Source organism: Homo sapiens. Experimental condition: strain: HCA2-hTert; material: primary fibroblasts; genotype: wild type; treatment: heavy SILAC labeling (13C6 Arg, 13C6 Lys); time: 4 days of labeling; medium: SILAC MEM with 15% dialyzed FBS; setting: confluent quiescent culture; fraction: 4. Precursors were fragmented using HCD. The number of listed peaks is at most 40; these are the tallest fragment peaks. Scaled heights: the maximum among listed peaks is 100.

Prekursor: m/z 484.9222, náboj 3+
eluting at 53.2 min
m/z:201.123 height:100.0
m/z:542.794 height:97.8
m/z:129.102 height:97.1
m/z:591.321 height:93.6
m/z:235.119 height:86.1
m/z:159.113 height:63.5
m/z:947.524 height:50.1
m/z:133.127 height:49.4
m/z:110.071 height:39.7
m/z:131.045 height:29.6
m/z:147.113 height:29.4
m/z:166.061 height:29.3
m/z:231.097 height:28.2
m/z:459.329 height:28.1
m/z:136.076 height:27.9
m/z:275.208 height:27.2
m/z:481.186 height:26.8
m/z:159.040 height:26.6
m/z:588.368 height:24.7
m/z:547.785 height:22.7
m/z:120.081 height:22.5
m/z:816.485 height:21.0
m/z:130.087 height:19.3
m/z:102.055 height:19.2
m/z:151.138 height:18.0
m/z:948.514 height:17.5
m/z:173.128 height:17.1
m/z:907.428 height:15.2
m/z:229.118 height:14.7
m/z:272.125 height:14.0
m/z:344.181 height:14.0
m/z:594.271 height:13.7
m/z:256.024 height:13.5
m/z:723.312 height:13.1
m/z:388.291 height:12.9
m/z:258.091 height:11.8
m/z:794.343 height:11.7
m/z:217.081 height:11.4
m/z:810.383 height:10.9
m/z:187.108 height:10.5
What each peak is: 201.12: int(DI-CO), 542.79: y9++, 129.10: y1-H2O, 591.32: y10++, 235.12: int(PH), 947.52: y8, 110.07: imm(H), 131.05: a1, 147.11: y1, 459.33: y4, 275.21: y2, 481.19: int(PHMD), 159.04: b1, 588.37: y5, 816.49: y7, 130.09: y1-NH3, 102.06: imm(E), 229.12: int(DI), 272.13: b2, 594.27: int(PHMDI), 723.31: int(PHMDIE), 388.29: y3
Potential peptides:
* [Carbamyl]-DIPHMDIEALKK | 99%
Mods: carbamylation on the N-terminus
Calculated monoisotopic mass: 1451.7443 Da
Error: +0.4 ppm
Intensity explained: 69%
Cleavages seen: 10 of 11
Protein: Large ribosomal subunit protein uL1 (RPL10A, P62906)
Species: Homo sapiens
Measured neutral mass: 1451.745 Da